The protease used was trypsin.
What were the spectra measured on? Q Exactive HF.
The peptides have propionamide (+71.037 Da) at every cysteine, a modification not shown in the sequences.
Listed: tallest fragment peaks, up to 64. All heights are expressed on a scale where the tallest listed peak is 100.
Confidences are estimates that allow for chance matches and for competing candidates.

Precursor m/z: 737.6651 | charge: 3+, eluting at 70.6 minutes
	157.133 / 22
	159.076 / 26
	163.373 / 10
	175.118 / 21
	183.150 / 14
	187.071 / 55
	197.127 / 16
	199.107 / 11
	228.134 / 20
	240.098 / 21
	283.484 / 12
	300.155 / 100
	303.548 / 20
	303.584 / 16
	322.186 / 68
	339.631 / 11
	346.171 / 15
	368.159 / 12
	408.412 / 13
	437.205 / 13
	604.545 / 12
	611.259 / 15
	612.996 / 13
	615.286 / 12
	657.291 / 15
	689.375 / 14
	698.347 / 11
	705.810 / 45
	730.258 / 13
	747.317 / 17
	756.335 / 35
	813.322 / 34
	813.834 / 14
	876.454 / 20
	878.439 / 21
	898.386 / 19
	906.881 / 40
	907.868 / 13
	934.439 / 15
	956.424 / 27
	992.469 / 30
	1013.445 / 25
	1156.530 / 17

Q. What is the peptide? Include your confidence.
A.
- DALVWDTPYHTVSDCDFR [0.99]

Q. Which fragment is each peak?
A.
159.076 a2
175.118 y1
187.071 b2
199.107 int. TP
300.155 b3
322.186 y2
611.259 y4
657.291 y10^2
705.810 y11^2
747.317 y12-H2O^2
756.335 y12^2
813.322 y6
813.834 y13^2
898.386 y14-NH3^2
906.881 y14^2
956.424 y15^2
1013.445 y8

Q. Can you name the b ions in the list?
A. b2 and b3.

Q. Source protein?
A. Acetyl-coenzyme A synthetase (ACSS1, A4FUC5), residues 65 to 82; number of other genes with the same peptide: 1.

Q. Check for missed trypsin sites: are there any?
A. Zero.

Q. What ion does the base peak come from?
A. m/z 300.155 represents b3, namely the first 3 residues (DAL), charge 1+.